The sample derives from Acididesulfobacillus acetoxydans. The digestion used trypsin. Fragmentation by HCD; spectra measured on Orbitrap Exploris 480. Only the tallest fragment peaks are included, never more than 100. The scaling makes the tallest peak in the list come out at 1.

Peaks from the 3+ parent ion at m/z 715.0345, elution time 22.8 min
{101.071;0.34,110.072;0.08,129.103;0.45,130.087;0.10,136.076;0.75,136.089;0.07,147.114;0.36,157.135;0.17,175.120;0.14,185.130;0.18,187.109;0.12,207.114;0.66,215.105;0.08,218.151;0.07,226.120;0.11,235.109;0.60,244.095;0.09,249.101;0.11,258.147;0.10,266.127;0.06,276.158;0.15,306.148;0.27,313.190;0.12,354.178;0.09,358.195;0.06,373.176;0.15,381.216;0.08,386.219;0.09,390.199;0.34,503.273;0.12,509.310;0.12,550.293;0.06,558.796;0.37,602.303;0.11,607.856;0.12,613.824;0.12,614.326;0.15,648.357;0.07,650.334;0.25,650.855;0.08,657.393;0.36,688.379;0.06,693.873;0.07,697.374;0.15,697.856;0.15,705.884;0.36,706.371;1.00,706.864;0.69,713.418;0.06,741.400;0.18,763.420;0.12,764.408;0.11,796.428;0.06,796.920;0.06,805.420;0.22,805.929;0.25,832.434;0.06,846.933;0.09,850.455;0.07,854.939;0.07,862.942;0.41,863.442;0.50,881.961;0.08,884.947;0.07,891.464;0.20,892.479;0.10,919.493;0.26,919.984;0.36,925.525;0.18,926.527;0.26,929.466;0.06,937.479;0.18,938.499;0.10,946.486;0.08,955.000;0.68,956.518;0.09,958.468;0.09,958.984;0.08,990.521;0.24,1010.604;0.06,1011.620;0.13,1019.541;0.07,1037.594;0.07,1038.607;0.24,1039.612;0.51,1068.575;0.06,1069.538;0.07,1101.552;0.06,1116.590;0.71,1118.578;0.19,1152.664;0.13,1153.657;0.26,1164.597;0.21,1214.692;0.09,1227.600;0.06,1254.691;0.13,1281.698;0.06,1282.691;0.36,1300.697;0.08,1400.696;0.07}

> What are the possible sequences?
  YAALDQGEFRSPALDKYAK (prob. 99%)

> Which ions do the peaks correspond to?
101.071 [immonium Q]; 129.103 [y1-H2O]; 130.087 [y1-NH3]; 136.076 [immonium Y]; 147.114 [y1]; 207.114 [a2]; 218.151 [y2]; 235.109 [b2]; 306.148 [b3]; 381.216 [y3]; 509.310 [y4]; 648.357 [y11(2+)]; 741.400 [y13(2+)]; 796.428 [y14-H2O(2+)]; 796.920 [y14-NH3(2+)]; 805.420 [y14(2+)]; 805.929 [y14(2+) isotope]; 862.942 [y15(2+)]; 863.442 [y15(2+) isotope]; 881.961 [b16(2+)]; 919.493 [y16(2+)]; 946.486 [y17-NH3(2+)]; 955.000 [y17(2+)]; 990.521 [y18(2+)]